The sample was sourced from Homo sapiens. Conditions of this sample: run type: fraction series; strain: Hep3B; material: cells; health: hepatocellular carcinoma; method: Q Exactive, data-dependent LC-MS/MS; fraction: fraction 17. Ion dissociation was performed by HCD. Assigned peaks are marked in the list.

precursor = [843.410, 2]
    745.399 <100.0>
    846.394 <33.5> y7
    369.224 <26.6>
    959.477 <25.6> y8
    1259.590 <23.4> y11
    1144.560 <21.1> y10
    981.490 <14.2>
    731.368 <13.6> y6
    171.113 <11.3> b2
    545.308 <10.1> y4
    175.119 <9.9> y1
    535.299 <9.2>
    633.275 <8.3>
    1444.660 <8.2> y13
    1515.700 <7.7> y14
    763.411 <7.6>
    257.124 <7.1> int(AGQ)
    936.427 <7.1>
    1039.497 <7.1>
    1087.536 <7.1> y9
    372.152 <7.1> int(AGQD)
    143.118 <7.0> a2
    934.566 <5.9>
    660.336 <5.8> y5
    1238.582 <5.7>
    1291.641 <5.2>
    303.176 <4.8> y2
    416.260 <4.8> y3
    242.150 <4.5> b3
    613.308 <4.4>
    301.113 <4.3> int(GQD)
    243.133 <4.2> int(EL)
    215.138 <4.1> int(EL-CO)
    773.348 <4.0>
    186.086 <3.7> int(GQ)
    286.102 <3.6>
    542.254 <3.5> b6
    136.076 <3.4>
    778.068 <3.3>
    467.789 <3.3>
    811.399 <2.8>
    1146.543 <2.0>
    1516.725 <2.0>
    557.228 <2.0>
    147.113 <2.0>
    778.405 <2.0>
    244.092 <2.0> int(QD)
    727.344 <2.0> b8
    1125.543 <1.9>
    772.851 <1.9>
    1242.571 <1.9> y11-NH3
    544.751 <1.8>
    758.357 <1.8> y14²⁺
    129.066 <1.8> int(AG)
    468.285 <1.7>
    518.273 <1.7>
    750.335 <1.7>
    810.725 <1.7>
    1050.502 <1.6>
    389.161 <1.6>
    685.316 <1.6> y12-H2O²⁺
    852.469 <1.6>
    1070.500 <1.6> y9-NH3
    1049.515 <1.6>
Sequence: AVAGQDGQIDADELQR
Confidence: confident
Could also be: nothing close
Modifications: none
Theoretical neutral mass: 1684.8016 Da
Explained intensity: 49%
Protein match: Sorcin (SRI, P30626)
Position in protein: 41-56
Species: Homo sapiens
Order not shown by the fragments: A1-V2, G4-Q5